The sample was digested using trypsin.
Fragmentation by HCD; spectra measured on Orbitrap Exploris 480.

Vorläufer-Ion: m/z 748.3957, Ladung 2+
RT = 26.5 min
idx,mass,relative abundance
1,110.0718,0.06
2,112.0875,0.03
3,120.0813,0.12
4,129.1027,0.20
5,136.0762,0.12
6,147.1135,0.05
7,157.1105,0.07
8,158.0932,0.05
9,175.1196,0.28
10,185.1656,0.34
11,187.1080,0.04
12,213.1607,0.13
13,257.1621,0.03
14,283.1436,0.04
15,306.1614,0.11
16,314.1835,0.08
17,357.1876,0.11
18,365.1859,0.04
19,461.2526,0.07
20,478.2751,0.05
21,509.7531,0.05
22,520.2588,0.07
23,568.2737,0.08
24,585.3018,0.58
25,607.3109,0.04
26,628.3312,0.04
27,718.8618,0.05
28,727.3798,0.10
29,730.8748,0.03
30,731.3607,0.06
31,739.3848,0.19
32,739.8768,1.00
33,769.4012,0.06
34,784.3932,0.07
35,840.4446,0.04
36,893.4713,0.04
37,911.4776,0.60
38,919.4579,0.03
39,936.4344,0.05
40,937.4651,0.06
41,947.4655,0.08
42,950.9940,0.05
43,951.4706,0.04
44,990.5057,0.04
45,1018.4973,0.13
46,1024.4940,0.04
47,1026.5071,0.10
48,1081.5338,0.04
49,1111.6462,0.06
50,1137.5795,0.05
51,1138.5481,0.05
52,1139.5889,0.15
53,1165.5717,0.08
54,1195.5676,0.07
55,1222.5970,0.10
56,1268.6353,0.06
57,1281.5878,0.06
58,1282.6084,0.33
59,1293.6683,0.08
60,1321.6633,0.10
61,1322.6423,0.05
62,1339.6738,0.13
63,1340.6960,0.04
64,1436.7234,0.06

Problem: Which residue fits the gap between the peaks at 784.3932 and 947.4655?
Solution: Between the peaks lies a gap of 163.0723, matching tyrosine (Y), for which the residue mass is 163.0633.

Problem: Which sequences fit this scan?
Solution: RAELDAAGYAFGVR, 0.90

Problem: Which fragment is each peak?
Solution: imm. R-NH3 112.09; imm. F 120.08; imm. Y 136.08; y1-H2O 157.11; y1-NH3 158.09; y1 175.12; y2-NH3 257.16; y3-NH3 314.18; b3 357.19; y4-NH3 461.25; y4 478.28; b10(2+) 509.75; b5-NH3 568.27; b5 585.30; b7 727.38; parent-H2O(2+) 739.38; parent-NH3(2+) 739.88; y7 769.40; b8 784.39; y8 840.44; y9 911.48; b9 947.47; a10 990.51; b10 1018.50; y10 1026.51; a11 1137.58; y11 1139.59; b11 1165.57; b12 1222.60; y12 1268.64; a13 1293.67; b13 1321.66; y13-NH3 1322.64; y13 1339.67